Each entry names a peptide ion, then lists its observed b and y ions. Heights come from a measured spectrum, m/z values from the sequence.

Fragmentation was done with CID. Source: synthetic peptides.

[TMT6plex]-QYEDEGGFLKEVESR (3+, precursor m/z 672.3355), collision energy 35
245.6346 1 y4²⁺
262.1510 37 y2
358.2288 8 b1
374.2034 5 y6²⁺
391.1936 7 y3
430.7455 4 y7²⁺
490.2620 25 y4
504.2797 12 y8²⁺
521.2921 6 b2
532.7904 6 y9²⁺
561.3011 31 y10²⁺
619.3046 54 y5
625.8224 61 y11²⁺
650.3347 100 b3
683.3359 5 y12²⁺
698.8510 5 b10²⁺
747.3995 48 y6
763.3723 19 b11²⁺
765.3616 55 b4
812.9064 8 b12²⁺
829.3889 20 y14²⁺
860.4836 21 y7
877.4277 34 b13²⁺
894.4042 33 b5
920.9438 10 b14²⁺
951.4257 7 b6
1007.5520 3 y8
1008.4471 30 b7
1064.5735 2 y9
1121.5950 2 y10
1155.5156 29 b8
1250.6376 2 y11
1268.5996 22 b9

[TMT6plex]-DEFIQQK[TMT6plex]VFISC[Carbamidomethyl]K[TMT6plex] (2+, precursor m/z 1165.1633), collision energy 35
345.1971 5 b1
376.2757 7 y1
474.2397 12 b2
536.3064 10 y2
621.3082 20 b3
623.3384 40 y3
670.4122 3 y7²⁺
674.3873 5 b7²⁺
723.9215 8 b8²⁺
734.3922 21 b4
736.4225 16 y4
797.4557 13 b9²⁺
798.4708 14 y9²⁺
853.9977 11 b10²⁺
855.0128 9 y10²⁺
862.4508 16 b5
883.4909 43 y5
897.5137 3 b11²⁺
928.5471 21 y11²⁺
977.5291 2 b12²⁺
982.5593 26 y6
990.5094 16 b6
993.0684 100 y12²⁺
1339.8173 19 y7
1347.7672 26 b7
1446.8357 25 b8
1467.8757 13 y8
1593.9041 20 b9
1595.9343 18 y9
1706.9882 25 b10
1709.0184 8 y10
1794.0201 5 b11
1856.0868 5 y11
1954.0508 1 b12
1985.1294 6 y12

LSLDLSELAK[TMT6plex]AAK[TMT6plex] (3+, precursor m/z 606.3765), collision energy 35
201.1234 1 b2
314.2074 2 b3
376.2757 78 y1
429.2344 19 b4
438.3076 63 y4²⁺
447.3128 93 y2
473.8261 42 y5²⁺
518.3500 100 y3
530.3682 30 y6²⁺
542.3184 30 b5
594.8895 39 y7²⁺
629.3505 33 b6
638.4055 40 y8²⁺
650.3897 90 b10²⁺
685.9083 89 b11²⁺
694.9475 14 y9²⁺
721.4268 27 b12²⁺
752.4610 18 y10²⁺
758.3931 15 b7
809.0030 13 y11²⁺
852.5190 2 y12²⁺
871.4771 10 b8
875.6078 1 y4
942.5142 11 b9
1059.7290 3 y6

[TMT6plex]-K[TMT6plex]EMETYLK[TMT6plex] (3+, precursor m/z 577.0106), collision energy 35
188.6415 3 y1²⁺
294.2177 5 b1²⁺
358.7390 32 b2²⁺
376.2757 100 y1
377.2390 24 y4²⁺
424.2592 11 b3²⁺
488.7805 57 b4²⁺
489.3598 59 y2
539.3044 51 b5²⁺
587.4281 5 b1
620.8360 49 b6²⁺
652.4232 24 y3
677.3781 49 b7²⁺
716.4707 5 b2
753.4708 27 y4
882.5134 8 y5
976.5538 5 b4
1013.5539 8 y6
1240.6648 3 b6

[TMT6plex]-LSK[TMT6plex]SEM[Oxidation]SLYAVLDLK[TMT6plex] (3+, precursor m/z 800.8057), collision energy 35
343.2543 15 b1
376.2757 55 y1
444.2918 10 y6²⁺
489.3598 75 y2
502.3130 15 b5²⁺
575.8307 10 b6²⁺
604.3867 50 y3
619.3467 15 b7²⁺
625.8815 5 y9²⁺
675.8888 50 b8²⁺
717.4708 60 y4
757.4205 100 b9²⁺
787.5442 10 b3
792.9390 25 b10²⁺
816.5392 30 y5
842.4732 75 b11²⁺
887.5764 35 y6
899.0153 40 b12²⁺
956.5287 35 b13²⁺
1013.0707 40 b14²⁺
1029.5815 20 y14²⁺
1050.6396 20 y7
1397.7911 5 y10